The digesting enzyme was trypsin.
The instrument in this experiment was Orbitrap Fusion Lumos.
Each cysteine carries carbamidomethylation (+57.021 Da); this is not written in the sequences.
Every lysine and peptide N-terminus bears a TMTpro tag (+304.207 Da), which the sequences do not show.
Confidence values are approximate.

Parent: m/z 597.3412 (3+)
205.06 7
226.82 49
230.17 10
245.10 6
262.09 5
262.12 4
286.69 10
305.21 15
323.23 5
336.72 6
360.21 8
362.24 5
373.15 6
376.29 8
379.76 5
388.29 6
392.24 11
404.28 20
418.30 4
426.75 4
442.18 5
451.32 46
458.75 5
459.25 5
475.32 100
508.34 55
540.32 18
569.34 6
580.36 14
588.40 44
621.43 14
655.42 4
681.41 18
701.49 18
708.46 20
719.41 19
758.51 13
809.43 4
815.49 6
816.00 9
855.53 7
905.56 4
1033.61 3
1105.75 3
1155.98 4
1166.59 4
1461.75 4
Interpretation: GLLIGM(+15.99)GM(+15.99)TEK [very strong, 99%]
Modified residues: oxidation on M6 and oxidation on M8 | Formula: C65[13C]14H138N14[15N]4O23S2 | Error: +2.4 ppm | Bonds covered: 8 of 10 | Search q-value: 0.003 | Order not shown by the fragments: M6-M8
Assigned peaks: 205.06 internal GM(+15.99), 262.09 internal GM(+15.99)G, 305.21 intact tag, 362.24 b1, 451.32 y1, 475.32 b2, 580.36 y2, 588.40 b3, 681.41 y3, 701.49 b4, 758.51 b5